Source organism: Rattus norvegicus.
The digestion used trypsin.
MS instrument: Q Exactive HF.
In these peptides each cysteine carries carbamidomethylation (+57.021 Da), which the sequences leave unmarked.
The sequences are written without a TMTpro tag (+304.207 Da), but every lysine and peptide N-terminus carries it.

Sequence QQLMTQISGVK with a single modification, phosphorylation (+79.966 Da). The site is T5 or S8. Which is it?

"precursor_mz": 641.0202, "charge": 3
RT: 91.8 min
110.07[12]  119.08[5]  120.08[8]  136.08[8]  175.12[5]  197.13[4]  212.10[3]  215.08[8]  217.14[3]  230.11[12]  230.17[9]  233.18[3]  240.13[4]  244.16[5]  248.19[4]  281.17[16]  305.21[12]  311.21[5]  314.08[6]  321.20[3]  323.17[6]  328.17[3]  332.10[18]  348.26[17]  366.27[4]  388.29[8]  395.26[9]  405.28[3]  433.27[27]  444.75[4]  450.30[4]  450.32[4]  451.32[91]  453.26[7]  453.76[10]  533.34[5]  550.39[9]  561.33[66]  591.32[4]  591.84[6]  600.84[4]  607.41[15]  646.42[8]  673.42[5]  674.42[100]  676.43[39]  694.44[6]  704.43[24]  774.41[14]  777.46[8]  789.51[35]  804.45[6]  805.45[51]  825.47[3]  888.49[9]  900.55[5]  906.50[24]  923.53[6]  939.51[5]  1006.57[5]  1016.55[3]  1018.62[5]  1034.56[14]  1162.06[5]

site: S8 | peptide: QQLMTQIS[Phospho]GVK. The site that agrees with y4 at 774.41, b5 at 906.50 and b6 at 1034.56 is S8 and not T5.

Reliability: 99%
Peak assignments: 451.32: y1, 550.39: y2, 607.41: y3, 774.41: y4, 433.27: b1, 561.33: b2, 674.42: b3, 805.45: b4, 906.50: b5, 1034.56: b6, 676.43: y4-H3PO4, 789.51: y5-H3PO4, 395.26: y5-H3PO4^2, 1018.62: y7-H3PO4, 888.49: b5-H2O, 1016.55: b6-H2O, 405.28: a1, 533.34: a2, 646.42: a3, 777.46: a4, 1006.57: a6, 212.10: internal-TQ-H2O, 230.11: internal-TQ, 305.21: cleaved tag